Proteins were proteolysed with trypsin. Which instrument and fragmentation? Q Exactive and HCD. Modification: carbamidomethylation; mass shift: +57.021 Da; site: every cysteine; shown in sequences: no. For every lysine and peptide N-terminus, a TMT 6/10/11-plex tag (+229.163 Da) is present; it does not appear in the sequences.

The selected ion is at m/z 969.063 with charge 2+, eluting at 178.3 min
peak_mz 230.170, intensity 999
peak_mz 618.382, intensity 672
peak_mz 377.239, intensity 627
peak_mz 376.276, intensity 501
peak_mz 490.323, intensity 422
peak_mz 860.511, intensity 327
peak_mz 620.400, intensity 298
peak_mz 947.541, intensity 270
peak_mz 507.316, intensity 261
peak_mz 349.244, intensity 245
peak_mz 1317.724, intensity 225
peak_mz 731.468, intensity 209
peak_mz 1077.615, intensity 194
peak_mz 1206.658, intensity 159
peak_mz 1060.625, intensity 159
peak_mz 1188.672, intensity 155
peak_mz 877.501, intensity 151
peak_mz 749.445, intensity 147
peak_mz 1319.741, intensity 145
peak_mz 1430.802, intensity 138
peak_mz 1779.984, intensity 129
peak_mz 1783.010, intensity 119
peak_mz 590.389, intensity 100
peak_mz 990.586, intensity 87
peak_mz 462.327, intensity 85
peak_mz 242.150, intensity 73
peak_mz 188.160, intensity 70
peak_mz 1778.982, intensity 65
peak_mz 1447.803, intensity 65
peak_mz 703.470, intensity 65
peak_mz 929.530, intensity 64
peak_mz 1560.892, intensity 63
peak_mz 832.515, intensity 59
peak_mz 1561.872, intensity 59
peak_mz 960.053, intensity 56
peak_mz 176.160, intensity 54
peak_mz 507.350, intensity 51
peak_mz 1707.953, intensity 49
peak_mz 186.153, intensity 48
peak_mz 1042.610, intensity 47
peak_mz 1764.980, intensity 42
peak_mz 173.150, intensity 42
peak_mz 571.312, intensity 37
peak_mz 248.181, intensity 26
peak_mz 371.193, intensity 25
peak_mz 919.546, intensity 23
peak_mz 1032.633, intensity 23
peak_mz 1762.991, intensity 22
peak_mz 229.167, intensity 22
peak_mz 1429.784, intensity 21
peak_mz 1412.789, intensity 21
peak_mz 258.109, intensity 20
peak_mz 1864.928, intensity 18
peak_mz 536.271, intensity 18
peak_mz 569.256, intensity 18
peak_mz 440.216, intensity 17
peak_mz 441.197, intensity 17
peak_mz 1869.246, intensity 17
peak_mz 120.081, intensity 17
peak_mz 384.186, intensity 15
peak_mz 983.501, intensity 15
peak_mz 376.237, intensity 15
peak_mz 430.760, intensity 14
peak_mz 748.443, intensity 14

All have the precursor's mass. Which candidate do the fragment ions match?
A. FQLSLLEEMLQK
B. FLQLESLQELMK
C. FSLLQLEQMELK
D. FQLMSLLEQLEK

B (FLQLESLQELMK). Matched b and y ions: 8 for A, 20 for B, 9 for C and 6 for D.

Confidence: 0.99
Annotation: 376.276: y1; 507.316: y2; 620.400: y3; 749.445: y4; 877.501: y5; 990.586: y6; 1077.615: y7; 1206.658: y8; 1319.741: y9; 1447.803: y10; 1560.892: y11; 377.239: b1; 490.323: b2; 618.382: b3; 731.468: b4; 860.511: b5; 947.541: b6; 1060.625: b7; 1317.724: b9; 1430.802: b10; 1429.784: y10-H2O; 929.530: b6-H2O; 1042.610: b7-H2O; 1412.789: b10-H2O; 349.244: a1; 462.327: a2; 590.389: a3; 703.470: a4; 832.515: a5; 919.546: a6; 1032.633: a7; 960.053: precursor-H2O²⁺; 242.150: internal LQ; 258.109: internal QE; 371.193: internal QLE; 120.081: Imm-F; 230.170: whole tag